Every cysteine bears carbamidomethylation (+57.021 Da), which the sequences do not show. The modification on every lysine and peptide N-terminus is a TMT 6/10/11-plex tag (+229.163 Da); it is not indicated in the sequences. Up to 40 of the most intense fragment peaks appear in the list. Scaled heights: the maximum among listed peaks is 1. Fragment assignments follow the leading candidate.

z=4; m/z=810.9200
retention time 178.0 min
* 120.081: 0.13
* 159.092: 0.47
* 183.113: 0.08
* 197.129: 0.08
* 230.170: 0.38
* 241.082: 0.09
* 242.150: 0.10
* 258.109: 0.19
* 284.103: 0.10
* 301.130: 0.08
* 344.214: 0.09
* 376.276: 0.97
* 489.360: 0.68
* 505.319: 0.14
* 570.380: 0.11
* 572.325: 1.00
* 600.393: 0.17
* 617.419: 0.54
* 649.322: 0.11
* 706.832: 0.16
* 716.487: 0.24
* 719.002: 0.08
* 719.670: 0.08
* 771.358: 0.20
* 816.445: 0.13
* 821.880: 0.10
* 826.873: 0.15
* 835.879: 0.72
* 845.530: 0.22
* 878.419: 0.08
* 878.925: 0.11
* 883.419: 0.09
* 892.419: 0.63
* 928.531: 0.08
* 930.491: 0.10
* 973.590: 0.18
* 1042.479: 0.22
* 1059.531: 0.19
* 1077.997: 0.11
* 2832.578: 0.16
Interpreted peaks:
572.325	b3
376.276	y1
835.879	b12++
489.360	y2
892.419	b13++
617.419	y3
159.092	imm(W)
230.170	tag ion
716.487	y4
1042.479	b15++
845.530	y5
771.358	b11++
1059.531	b7
258.109	int QE
973.590	y6
600.393	y3-NH3
706.832	b10++
826.873	b12-H2O++
120.081	imm(F)
816.445	b5
1077.997	b16++
649.322	b9++
242.150	int LQ
930.491	b6
883.419	b13-H2O++
344.214	b1
301.130	int WN
Candidate: NLDPFNEHTDEELWNALQEVQLK
Conf.: near certain, 99%
Modifications: only the fixed ones
Molecular formula: C139[13C]8H224N34[15N]2O46
Calculated mass: 3239.6505 Da
Bonds covered: 18 of 22
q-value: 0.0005
Organism: Homo sapiens
Neutral mass: 3239.651 Da

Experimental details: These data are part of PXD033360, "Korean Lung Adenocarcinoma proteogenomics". The sample analysed here came from Homo sapiens. Conditions of this sample: material: lung tissue; clinical group: never-smoker lung adenocarcinoma without EGFR or ALK alteration; extract: tryptic peptides, high-pH reversed-phase fraction, global proteome; fraction: 12. The peptides come from proteins digested with trypsin. Mass spectrometer: Q Exactive. Fragmentation method: HCD.